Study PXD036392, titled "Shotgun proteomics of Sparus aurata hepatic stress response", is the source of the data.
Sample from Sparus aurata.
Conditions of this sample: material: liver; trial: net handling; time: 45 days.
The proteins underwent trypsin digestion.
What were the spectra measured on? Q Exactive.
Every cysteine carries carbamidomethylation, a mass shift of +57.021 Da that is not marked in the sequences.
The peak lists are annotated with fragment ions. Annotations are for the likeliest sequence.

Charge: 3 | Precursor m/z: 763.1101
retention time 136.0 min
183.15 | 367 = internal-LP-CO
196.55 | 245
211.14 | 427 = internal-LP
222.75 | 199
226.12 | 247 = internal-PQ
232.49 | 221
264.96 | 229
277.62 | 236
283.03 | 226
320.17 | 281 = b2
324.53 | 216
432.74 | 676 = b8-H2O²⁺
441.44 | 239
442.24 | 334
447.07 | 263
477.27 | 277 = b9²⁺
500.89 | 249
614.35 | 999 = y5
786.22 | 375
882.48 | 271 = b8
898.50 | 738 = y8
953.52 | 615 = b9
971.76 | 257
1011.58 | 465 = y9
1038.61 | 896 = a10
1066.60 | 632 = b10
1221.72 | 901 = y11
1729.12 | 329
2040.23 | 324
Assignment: YRLPPGPTALPLIGNLPQLEK, 90%
Mods: none
Chemical formula: C107H175N27O28
Error: -0.7 ppm
Explained intensity: 66%
Bonds covered: 7 of 20
Measured neutral mass: 2286.308 Da
Residues the ladder does not order: Y1-R2, L3-T8, P11-L12, G14-L16, P17-K21